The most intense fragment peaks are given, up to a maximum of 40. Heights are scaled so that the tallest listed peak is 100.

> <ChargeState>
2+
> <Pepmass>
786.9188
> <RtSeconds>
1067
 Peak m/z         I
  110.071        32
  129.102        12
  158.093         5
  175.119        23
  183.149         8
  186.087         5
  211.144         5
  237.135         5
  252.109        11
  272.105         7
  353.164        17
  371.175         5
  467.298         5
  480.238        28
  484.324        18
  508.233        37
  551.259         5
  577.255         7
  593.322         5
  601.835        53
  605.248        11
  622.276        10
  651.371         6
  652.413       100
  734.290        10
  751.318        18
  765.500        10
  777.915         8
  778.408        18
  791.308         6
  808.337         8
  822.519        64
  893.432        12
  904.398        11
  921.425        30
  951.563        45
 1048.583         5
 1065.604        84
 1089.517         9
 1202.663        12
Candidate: C[Pyro-carbamidomethyl]KVHNEGLPAPIVR
How sure: likely
Observed mass: 1571.823 Da
Assignments: 110.071 imm(H) | 158.093 y1-NH3 | 175.119 y1 | 183.149 internal-LP-CO | 211.144 internal-LP | 237.135 internal-VH | 252.109 internal-HN | 272.105 b2 | 353.164 b3-H2O | 371.175 b3 | 467.298 y4-NH3 | 480.238 a4 | 484.324 y4 | 508.233 b4 | 593.322 y11-NH3++ | 601.835 y11++ | 605.248 b5-NH3 | 622.276 b5 | 651.371 y12++ | 652.413 y6 | 734.290 b6-NH3 | 751.318 b6 | 765.500 y7 | 777.915 precursor-H2O++ | 778.408 precursor-NH3++ | 791.308 b7-NH3 | 808.337 b7 | 822.519 y8 | 893.432 a8 | 904.398 b8-NH3 | 921.425 b8 | 951.563 y9 | 1048.583 y10-NH3 | 1065.604 y10 | 1089.517 b10 | 1202.663 y11

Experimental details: The digest was prepared with trypsin. Instrument = Orbitrap Exploris 480.